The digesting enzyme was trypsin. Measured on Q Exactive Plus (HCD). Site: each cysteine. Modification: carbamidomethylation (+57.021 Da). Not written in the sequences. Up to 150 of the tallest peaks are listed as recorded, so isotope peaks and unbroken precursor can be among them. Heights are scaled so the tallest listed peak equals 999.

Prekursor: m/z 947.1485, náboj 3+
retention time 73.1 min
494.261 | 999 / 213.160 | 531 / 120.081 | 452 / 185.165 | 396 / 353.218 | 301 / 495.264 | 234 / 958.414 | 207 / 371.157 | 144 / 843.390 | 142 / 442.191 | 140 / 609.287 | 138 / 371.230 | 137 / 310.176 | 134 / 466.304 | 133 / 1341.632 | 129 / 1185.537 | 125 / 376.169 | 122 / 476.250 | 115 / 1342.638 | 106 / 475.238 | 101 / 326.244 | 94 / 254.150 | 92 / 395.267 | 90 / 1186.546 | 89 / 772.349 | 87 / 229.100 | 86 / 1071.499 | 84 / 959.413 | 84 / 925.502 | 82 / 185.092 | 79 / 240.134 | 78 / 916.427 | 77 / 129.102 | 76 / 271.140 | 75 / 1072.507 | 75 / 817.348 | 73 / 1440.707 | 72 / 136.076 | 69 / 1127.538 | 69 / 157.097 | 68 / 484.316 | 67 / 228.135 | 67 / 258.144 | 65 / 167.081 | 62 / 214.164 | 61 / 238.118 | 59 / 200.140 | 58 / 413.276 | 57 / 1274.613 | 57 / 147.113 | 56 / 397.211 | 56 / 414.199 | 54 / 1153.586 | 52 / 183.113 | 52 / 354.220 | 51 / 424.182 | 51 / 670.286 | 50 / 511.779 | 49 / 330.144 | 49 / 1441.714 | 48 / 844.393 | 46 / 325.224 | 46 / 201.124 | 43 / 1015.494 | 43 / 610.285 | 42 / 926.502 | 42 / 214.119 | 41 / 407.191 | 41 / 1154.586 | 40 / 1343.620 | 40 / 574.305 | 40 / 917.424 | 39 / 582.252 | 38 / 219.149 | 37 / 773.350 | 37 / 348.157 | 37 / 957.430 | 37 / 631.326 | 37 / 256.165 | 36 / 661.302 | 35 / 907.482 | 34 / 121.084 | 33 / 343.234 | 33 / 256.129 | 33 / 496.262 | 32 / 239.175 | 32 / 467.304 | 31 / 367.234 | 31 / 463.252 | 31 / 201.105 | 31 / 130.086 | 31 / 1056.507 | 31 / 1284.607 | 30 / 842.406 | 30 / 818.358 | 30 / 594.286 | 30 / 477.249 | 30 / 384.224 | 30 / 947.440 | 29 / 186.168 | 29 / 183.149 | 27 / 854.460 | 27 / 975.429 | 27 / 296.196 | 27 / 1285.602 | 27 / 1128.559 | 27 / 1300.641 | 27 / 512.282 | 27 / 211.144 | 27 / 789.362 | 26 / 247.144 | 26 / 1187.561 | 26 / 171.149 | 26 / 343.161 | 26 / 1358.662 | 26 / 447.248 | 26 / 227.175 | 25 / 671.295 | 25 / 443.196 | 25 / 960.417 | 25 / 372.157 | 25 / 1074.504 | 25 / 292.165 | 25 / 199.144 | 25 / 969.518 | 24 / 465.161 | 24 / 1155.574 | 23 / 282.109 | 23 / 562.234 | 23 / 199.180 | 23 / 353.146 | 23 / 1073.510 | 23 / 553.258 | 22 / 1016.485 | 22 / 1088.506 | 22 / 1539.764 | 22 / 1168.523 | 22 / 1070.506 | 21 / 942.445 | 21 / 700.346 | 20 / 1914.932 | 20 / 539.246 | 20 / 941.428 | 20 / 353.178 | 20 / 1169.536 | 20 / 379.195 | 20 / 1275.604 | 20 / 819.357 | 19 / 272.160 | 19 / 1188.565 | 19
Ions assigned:
- 147.113: y1
- 310.176: y2
- 397.211: y3
- 494.261: y4
- 609.287: y5
- 772.349: y6
- 843.390: y7
- 958.414: y8
- 1071.499: y9
- 1185.537: y10
- 1284.607: y11
- 1341.632: y12
- 1440.707: y13
- 1539.764: y14
- 1914.932: y17
- 213.160: b2
- 326.244: b3
- 413.276: b4
- 484.316: b5
- 854.460: b9
- 925.502: b10
- 1153.586: b12
- 129.102: y1-H2O
- 130.086: y1-NH3
- 292.165: y2-H2O
- 379.195: y3-H2O
- 476.250: y4-H2O
- 1168.523: y10-NH3
- 395.267: b4-H2O
- 466.304: b5-H2O
- 907.482: b10-H2O
- 185.165: a2
- 157.097: int VG
- 167.081: int PS-H2O
- 171.149: int VV-CO
- 183.113: int IS-H2O
- 185.092: int PS
- 199.144: int VV
- 199.180: int II-CO
- 200.140: int NL-CO
- 201.105: int PM-CO
- 201.124: int IS
- 214.119: int VN
- 219.149: int FV-CO
- 227.175: int II
- 228.135: int NL
- 229.100: int PM
- 238.118: int SAP-H2O
- 247.144: int FV
- 254.150: int ISA-H2O
- 256.129: int SAP
- 256.165: int VVG
- 271.140: int GVN
- 272.160: int ISA
- 330.144: int PSY-H2O
- 343.161: int NLD
- 348.157: int PSY
- 371.157: int PSAD
- 376.169: int PMF
- 384.224: int GVNL
- 414.199: int NLDA
- 442.191: int PSADA
- 465.161: int DAYD
- 475.238: int PMFV
- 539.246: int PSADAP
- 574.305: int PMFVV
- 631.326: int PMFVVG
- 120.081: immonium F
- 136.076: immonium Y
- 121.084: immonium F+i
- 186.168: a2+i
- 214.164: b2+i
- 372.157: int PSAD+i
- 443.196: int PSADA+i
- 467.304: b5-H2O+i
- 477.249: y4-H2O+i
- 495.264: y4+i
- 610.285: y5+i
- 773.350: y6+i
- 844.393: y7+i
- 926.502: b10+i
- 959.413: y8+i
- 960.417: y8+2i
- 1072.507: y9+i
- 1073.510: y9+2i
- 1074.504: y9+3i
- 1154.586: b12+i
- 1169.536: y10-NH3+i
- 1186.546: y10+i
- 1285.602: y11+i
- 1342.638: y12+i
- 1441.714: y13+i
Peptide candidates:
1. VIISAPSADAPMFVVGVNLDAYDPSYK (99%)
Modified residues: none | Chemical formula: C130H199N29O40S | Explained intensity: 77% | Bond coverage: 21 of 26 | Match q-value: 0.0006